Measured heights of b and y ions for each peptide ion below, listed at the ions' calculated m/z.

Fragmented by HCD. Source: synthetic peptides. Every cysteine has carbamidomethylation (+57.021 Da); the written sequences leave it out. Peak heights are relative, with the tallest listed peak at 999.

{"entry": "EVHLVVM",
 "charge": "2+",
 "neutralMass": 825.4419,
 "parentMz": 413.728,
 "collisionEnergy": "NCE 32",
 "ms2": {"150.058": [999, "y1"], "249.127": [140, "y2"], "366.177": [999, "b3"], "479.261": [829, "b4"], "578.330": [549, "b5"], "677.398": [90, "b6"]}}

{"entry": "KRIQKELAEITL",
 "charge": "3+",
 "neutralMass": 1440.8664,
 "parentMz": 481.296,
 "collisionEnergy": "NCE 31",
 "ms2": {"132.102": [519, "y1"], "233.150": [480, "y2"], "285.203": [30, "b2"], "327.724": [20, "b5++"], "392.245": [50, "b6++"], "398.287": [20, "b3"], "448.787": [110, "b7++"], "484.306": [210, "b8++"], "526.346": [130, "b4"], "548.827": [999, "b9++"], "605.369": [599, "b10++"], "654.441": [50, "b5"], "655.893": [190, "b11++"], "783.484": [80, "b6"], "896.568": [70, "b7"], "967.605": [50, "b8"], "1096.647": [80, "b9"]}}

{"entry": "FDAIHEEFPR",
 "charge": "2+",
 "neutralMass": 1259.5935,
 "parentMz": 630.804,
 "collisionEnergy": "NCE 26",
 "ms2": {"175.119": [40, "y1"], "263.103": [270, "b2"], "272.172": [140, "y2"], "334.140": [759, "b3"], "407.696": [919, "y6++"], "419.240": [320, "y3"], "447.224": [80, "b4"], "464.238": [280, "y7++"], "499.756": [769, "y8++"], "548.283": [220, "y4"], "557.270": [320, "y9++"], "584.283": [190, "b5"], "677.325": [539, "y5"], "713.325": [100, "b6"], "814.384": [999, "y6"], "842.368": [100, "b7"], "927.468": [110, "y7"], "989.436": [70, "b8"], "998.505": [90, "y8"], "1113.532": [20, "y9"]}}

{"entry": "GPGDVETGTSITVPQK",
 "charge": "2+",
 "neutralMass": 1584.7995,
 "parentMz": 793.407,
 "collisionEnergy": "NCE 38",
 "ms2": {"147.113": [50, "y1"], "155.081": [170, "b2"], "212.103": [130, "b3"], "275.171": [100, "y2"], "327.130": [360, "b4"], "372.224": [999, "y3"], "426.198": [70, "b5"], "471.293": [70, "y4"], "555.241": [20, "b6"], "572.340": [40, "y5"], "656.289": [10, "b7"], "772.456": [10, "y7"], "930.525": [20, "y9"], "1031.573": [20, "y10"], "1160.616": [20, "y11"]}}

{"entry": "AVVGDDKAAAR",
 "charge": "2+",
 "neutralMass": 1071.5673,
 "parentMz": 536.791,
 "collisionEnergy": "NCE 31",
 "ms2": {"171.113": [330, "b2"], "175.119": [70, "y1"], "246.156": [10, "y2"], "270.181": [50, "b3"], "316.180": [50, "y6++"], "317.193": [30, "y3"], "327.203": [10, "b4"], "373.693": [30, "y7++"], "388.230": [70, "y4"], "402.204": [270, "y8++"], "451.738": [999, "y9++"], "501.272": [130, "y10++"], "516.325": [100, "y5"], "631.352": [110, "y6"], "746.379": [70, "y7"], "803.401": [460, "y8"], "902.469": [370, "y9"]}}

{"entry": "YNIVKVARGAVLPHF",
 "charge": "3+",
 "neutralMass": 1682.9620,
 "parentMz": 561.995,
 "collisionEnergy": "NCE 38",
 "ms2": {"166.086": [200, "y1"], "278.114": [999, "b2"], "303.145": [360, "y2"], "391.198": [180, "b3"], "400.198": [539, "y3"], "484.277": [30, "y9++"], "490.266": [10, "b4"], "513.282": [40, "y4"], "533.811": [60, "y10++"], "536.817": [70, "b10++"], "586.351": [190, "b11++"], "597.859": [220, "y11++"], "642.893": [150, "b12++"], "647.393": [180, "y12++"], "703.935": [60, "y13++"], "740.409": [20, "y7"], "967.547": [30, "y9"], "1066.616": [30, "y10"], "1171.695": [20, "b11"], "1194.711": [30, "y11"]}}

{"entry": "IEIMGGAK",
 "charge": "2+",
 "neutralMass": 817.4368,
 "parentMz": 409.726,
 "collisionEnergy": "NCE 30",
 "ms2": {"147.113": [240, "y1"], "218.150": [100, "y2"], "243.134": [529, "b2"], "275.171": [130, "y3"], "332.193": [509, "y4"], "463.233": [529, "y5"], "576.317": [999, "y6"], "705.360": [789, "y7"]}}

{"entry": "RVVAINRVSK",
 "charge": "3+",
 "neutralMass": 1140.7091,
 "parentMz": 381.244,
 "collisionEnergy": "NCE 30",
 "ms2": {"147.113": [240, "y1"], "234.145": [110, "y2"], "256.177": [200, "b2"], "302.182": [30, "y5++"], "327.208": [20, "b6++"], "333.213": [20, "y3"], "355.245": [410, "b3"], "358.724": [50, "y6++"], "394.243": [30, "y7++"], "405.259": [589, "b7++"], "426.282": [999, "b4"], "443.777": [30, "y8++"], "454.793": [130, "b8++"], "489.314": [130, "y4"], "498.309": [490, "b9++"], "539.366": [90, "b5"], "603.357": [490, "y5"], "653.409": [30, "b6"], "716.441": [140, "y6"], "787.478": [80, "y7"], "886.547": [20, "y8"]}}

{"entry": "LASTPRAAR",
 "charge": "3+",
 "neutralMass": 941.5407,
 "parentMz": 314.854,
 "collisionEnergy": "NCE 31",
 "ms2": {"175.119": [400, "y1"], "185.128": [90, "b2"], "237.151": [30, "y4++"], "285.677": [999, "y5++"], "317.193": [10, "y3"], "336.201": [200, "y6++"], "379.717": [480, "y7++"], "415.236": [719, "y8++"], "473.294": [80, "y4"], "570.347": [370, "y5"], "671.395": [20, "y6"]}}

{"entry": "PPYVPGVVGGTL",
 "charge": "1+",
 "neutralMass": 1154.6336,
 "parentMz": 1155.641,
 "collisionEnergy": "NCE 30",
 "ms2": {"195.113": [30, "b2"], "358.176": [310, "b3"], "446.261": [70, "y5"], "457.245": [659, "b4"], "554.297": [30, "b5"], "611.319": [90, "b6"], "699.404": [999, "y8"], "710.387": [240, "b7"], "798.472": [80, "y9"], "809.456": [170, "b8"], "866.477": [30, "b9"], "923.499": [20, "b10"], "1024.546": [60, "b11"], "1058.588": [40, "y11"]}}

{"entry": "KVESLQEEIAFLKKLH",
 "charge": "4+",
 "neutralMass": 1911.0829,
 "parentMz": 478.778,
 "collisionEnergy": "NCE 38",
 "ms2": {"156.077": [999, "y1"], "228.171": [60, "b2"], "269.161": [270, "y2"], "319.721": [60, "y5++"], "357.213": [130, "b3"], "393.255": [200, "y6++"], "397.256": [270, "y3"], "428.774": [340, "y7++"], "444.245": [500, "b4"], "485.316": [150, "y8++"], "525.351": [290, "y4"], "549.837": [80, "y9++"], "557.329": [320, "b5"], "614.358": [70, "y10++"], "638.435": [220, "y5"], "685.388": [30, "b6"], "785.503": [160, "y6"], "856.540": [170, "y7"], "969.624": [30, "y8"]}}

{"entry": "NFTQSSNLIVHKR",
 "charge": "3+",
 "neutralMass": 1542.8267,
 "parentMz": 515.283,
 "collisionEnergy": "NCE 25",
 "ms2": {"175.119": [20, "y1"], "262.119": [130, "b2"], "363.166": [20, "b3"], "440.273": [30, "y3"], "483.796": [40, "y8++"], "527.312": [170, "y9++"], "539.341": [60, "y4"], "591.341": [220, "y10++"], "641.865": [999, "y11++"], "652.425": [20, "y5"], "715.399": [40, "y12++"], "1053.616": [30, "y9"]}}